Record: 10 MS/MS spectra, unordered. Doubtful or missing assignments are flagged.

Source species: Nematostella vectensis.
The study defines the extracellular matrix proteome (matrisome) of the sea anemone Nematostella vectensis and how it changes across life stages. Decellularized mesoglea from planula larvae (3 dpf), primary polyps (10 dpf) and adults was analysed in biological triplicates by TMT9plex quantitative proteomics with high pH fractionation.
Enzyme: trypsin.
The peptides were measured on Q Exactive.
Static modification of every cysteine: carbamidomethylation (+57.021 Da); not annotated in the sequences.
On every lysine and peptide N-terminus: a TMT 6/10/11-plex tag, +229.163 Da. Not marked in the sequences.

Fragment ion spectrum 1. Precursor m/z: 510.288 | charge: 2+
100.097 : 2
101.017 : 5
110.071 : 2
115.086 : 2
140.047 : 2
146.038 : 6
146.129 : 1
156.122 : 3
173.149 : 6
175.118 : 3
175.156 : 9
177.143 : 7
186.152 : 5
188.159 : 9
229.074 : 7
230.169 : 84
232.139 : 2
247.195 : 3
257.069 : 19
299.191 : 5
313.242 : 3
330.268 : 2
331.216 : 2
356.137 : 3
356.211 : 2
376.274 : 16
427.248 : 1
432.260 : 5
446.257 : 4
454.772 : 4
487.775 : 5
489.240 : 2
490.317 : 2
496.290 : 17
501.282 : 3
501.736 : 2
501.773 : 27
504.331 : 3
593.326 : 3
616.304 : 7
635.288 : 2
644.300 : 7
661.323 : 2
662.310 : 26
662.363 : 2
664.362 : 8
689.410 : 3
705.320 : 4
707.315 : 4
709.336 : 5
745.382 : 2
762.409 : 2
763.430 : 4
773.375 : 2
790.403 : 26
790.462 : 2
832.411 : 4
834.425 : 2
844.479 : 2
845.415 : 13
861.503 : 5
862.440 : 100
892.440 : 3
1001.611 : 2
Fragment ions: no assignments
Peptide: no confident match
Neutral mass: 1018.561 Da

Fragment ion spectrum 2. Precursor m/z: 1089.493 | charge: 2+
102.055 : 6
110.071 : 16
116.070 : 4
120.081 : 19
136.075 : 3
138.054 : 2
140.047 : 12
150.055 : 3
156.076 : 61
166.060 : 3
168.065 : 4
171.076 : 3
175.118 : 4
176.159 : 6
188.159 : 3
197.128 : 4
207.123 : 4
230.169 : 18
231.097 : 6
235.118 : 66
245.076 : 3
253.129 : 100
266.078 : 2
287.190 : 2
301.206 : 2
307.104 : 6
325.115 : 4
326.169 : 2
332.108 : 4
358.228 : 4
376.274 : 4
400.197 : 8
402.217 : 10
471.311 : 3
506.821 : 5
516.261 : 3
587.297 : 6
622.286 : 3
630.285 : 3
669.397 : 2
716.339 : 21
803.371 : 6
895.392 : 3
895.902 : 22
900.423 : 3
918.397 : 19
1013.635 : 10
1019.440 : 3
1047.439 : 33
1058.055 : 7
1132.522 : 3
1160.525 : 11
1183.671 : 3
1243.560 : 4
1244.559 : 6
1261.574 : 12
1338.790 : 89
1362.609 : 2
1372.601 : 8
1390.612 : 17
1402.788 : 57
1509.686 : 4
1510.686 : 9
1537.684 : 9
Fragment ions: no assignments
Peptide: no reliable match
Neutral mass: 2176.971 Da

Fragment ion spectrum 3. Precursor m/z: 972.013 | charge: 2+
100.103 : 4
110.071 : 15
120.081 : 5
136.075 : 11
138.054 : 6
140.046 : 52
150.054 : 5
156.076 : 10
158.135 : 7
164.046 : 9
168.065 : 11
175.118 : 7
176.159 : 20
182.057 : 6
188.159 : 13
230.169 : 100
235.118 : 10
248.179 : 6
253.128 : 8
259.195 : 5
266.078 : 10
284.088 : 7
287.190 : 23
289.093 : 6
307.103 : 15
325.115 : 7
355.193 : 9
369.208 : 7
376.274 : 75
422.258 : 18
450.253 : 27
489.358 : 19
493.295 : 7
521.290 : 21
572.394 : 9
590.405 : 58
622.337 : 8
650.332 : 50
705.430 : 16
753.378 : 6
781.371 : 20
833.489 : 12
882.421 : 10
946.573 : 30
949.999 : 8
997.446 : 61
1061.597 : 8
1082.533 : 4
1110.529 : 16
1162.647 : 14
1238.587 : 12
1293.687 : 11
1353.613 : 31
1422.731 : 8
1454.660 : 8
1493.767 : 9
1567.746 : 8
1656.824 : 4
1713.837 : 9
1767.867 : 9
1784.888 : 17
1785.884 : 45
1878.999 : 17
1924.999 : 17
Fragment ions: no assignments
Peptide: no peptide assigned
Neutral mass: 1942.011 Da

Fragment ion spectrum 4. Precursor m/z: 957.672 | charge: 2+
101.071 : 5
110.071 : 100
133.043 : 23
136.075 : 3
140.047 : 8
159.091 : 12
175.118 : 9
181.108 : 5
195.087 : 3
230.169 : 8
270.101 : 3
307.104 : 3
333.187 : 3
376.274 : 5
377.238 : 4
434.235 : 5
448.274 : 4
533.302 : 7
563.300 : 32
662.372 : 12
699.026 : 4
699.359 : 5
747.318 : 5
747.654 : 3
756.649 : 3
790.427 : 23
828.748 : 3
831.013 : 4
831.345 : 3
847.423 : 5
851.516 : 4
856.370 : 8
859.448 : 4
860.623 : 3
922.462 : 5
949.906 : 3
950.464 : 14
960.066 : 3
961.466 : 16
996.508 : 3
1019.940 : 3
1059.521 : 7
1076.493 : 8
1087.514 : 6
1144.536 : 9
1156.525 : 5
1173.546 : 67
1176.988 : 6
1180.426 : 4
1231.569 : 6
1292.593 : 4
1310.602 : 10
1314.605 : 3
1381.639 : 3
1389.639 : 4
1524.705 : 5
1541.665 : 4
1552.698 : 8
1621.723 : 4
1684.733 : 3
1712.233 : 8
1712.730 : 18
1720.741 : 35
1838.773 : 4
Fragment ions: no assignments
Peptide: none found
Neutral mass: 1913.329 Da

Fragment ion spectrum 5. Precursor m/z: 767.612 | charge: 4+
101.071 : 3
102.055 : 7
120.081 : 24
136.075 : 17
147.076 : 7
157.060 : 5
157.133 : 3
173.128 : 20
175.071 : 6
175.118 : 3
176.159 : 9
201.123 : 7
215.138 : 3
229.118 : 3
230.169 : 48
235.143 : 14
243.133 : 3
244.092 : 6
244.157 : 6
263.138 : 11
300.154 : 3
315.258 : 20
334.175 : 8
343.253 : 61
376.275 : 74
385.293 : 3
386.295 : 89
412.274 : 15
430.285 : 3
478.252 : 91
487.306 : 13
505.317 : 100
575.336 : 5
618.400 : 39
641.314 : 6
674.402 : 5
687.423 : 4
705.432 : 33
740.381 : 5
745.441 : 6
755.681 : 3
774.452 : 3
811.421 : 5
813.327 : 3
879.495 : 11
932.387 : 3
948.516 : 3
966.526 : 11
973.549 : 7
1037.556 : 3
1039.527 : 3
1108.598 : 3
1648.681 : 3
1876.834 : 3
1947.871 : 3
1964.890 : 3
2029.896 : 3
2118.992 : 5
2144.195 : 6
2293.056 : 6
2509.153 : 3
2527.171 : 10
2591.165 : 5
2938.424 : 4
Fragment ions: no assignments
Peptide: no reliable match
Neutral mass: 3066.419 Da

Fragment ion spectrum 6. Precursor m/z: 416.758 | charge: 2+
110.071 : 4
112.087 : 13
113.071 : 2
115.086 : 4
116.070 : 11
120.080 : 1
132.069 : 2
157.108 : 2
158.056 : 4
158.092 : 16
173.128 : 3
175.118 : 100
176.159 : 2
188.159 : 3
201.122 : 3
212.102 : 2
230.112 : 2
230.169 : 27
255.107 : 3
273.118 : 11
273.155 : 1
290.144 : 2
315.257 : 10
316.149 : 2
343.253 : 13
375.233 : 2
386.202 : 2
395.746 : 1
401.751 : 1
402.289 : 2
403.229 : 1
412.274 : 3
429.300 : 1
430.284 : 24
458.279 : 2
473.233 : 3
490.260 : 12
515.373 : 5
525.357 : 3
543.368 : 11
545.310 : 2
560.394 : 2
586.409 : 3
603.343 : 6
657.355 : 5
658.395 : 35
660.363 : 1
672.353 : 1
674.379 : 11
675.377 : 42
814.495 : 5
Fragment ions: no assignments
Peptide: not identified
Neutral mass: 831.501 Da

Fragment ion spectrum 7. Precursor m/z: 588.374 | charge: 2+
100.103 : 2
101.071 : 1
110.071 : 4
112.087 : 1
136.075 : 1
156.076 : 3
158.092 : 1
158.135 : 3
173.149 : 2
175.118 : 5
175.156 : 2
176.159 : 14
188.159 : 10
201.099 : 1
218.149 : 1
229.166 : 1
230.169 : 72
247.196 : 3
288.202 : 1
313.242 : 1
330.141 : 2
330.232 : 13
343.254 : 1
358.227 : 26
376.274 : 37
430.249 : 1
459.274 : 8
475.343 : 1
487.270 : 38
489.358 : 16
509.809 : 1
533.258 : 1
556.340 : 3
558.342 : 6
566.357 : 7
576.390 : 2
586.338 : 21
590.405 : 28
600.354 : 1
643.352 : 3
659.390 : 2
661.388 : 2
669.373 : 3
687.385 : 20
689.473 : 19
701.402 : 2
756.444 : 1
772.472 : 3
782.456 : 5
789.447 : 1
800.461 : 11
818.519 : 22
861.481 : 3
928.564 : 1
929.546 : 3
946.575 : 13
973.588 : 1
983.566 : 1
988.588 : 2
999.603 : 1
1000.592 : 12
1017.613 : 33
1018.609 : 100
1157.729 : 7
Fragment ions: no assignments
Peptide: none found
Neutral mass: 1174.733 Da

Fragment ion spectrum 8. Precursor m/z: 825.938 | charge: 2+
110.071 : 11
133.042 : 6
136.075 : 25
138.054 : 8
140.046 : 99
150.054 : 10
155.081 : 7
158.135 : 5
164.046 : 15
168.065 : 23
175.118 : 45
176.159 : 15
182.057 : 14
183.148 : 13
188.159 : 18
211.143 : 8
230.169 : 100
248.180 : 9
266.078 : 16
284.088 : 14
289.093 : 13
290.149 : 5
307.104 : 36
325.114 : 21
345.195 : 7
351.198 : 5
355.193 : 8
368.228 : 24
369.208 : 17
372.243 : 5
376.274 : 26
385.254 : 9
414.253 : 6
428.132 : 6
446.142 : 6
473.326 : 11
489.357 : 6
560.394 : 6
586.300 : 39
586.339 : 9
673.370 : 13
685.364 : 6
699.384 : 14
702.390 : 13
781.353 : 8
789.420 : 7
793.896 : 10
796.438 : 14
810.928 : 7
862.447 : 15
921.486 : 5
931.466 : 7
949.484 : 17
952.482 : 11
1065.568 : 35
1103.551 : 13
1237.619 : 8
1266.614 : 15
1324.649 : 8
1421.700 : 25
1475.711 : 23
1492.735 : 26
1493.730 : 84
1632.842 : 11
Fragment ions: no assignments
Peptide: none found
Neutral mass: 1649.861 Da

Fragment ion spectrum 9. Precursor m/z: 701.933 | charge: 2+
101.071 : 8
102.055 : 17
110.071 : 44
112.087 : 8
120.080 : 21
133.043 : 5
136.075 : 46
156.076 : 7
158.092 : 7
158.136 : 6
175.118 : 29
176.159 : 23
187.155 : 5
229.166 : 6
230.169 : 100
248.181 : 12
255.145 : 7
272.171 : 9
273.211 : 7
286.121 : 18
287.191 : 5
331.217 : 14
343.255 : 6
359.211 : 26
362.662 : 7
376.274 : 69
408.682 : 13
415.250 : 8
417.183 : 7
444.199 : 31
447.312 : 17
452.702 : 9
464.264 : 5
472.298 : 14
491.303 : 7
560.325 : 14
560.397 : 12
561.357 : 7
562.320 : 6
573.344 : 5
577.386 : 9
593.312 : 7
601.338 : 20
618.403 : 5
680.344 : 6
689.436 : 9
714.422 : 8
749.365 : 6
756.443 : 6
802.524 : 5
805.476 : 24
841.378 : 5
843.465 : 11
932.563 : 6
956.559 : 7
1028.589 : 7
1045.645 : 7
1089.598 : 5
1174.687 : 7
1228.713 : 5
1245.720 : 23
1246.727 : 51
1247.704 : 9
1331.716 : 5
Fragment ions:
102.055 → immonium E
230.169 → whole tag
331.217 → a1
359.211 → b1
376.274 → y1
447.312 → y2
472.298 → b2
560.397 → y3
573.344 → a3
601.338 → b3
689.436 → y4
714.422 → b4
802.524 → y5
843.465 → b5
956.559 → b6
Peptide: ELELELAK, very likely
Modified residues: only the fixed ones
Protein: Rab GTPase-activating protein 1 (NEMVEDRAFT_v1g192360, A7SQA7)
Neutral mass: 1401.851 Da
Order not fixed by the main ion series: none

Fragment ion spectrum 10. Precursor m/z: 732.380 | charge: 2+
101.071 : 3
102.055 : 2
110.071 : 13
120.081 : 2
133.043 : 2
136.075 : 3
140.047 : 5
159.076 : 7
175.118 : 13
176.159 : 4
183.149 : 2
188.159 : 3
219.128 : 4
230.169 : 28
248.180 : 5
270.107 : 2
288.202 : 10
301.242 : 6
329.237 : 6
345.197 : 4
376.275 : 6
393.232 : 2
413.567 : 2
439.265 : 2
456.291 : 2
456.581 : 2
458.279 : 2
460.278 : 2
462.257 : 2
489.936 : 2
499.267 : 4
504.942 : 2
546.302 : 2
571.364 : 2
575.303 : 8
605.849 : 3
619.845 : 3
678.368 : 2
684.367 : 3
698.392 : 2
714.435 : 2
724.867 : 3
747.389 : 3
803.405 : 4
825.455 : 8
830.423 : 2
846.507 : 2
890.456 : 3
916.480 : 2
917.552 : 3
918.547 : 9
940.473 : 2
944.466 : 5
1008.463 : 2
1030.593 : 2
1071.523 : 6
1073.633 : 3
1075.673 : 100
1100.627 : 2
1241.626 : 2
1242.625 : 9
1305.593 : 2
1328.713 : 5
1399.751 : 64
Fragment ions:
175.118 → y1
230.169 → whole tag
301.242 → a1
329.237 → b1
439.265 → y4-NH3
456.291 → y4
460.278 → b2
575.303 → b3
747.389 → b5
825.455 → y8-CH4SO
830.423 → b6-CH4SO
944.466 → b7-CH4SO
1008.463 → b7
1071.523 → y10-CH4SO
Peptide: VMDTAM(ox)NPLAR, likely
Neutral mass: 1462.745 Da